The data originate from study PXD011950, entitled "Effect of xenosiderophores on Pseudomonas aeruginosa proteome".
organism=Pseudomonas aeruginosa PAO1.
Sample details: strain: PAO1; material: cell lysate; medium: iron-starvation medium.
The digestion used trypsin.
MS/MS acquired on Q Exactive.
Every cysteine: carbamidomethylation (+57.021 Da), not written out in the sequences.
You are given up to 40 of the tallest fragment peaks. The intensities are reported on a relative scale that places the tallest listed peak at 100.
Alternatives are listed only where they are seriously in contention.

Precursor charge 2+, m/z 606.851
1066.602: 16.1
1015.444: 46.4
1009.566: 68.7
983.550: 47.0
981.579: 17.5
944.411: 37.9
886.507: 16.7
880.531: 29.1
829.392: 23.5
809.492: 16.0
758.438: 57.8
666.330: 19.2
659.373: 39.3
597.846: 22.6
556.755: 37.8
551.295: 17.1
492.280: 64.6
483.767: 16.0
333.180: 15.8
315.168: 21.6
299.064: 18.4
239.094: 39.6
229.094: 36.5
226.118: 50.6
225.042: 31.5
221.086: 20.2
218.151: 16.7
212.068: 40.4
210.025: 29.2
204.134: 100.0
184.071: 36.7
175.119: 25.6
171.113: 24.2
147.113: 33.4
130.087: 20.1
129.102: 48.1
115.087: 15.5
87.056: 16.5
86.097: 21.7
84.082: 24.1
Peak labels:
y2	204.134
b9	1009.566
y1-18	129.102
y1	147.113
b8	880.531
imm. K-17	84.082
precursor-18^2	597.846
imm. L/I	86.097
y3-18	315.168
y1-17	130.087
a9	981.579
b10	1066.602
b7	809.492
y3	333.180
Candidates:
1. VERLPLTAEGK (confidence 0.90)
PTMs: none; Monoisotopic mass: 1211.6874 Da; Matched intensity: 36%; Backbone bonds with an ion: 4 of 10; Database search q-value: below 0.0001; Order not fixed by the main ion series: V1-T7